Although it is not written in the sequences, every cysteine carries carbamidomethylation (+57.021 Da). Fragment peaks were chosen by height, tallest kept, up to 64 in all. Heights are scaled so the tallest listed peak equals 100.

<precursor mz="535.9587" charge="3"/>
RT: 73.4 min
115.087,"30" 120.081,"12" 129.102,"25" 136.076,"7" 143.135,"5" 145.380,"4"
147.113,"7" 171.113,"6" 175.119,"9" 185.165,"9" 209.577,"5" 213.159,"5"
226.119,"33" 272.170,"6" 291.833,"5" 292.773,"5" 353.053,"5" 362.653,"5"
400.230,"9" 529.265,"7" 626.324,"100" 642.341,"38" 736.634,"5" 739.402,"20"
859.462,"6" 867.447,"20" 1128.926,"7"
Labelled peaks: y1 at 175.119, y2 at 272.170, y3 at 400.230, y4 at 529.265, y5 at 626.324, b6 at 642.341, b7 at 739.402, b8 at 867.447, int(PQ) at 226.119
Interpretation: KEELAAPQLPEQPR - 99%
Modified residues: none; Formula: C70H116N20O23; Calculated mass: 1604.8522 Da; Error: +1.3 ppm; Backbone bonds with an ion: 8 of 13; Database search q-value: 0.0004; Protein's organism: Taeniopygia guttata; Precursor neutral mass: 1604.854 Da; Order not shown by the fragments: K1-A6

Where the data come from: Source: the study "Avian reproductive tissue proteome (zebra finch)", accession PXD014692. Organism: Taeniopygia guttata. The study characterises the germline-restricted chromosome (GRC) of the zebra finch and tests whether GRC-linked gene paralogs are translated. Testes from seven males and ovaries from two females were analysed by gel-fractionated shotgun proteomics, searching for peptides specific to GRC-linked versus autosomal paralogs. Cleavage enzyme: trypsin. How were the spectra acquired? On Q Exactive, using HCD.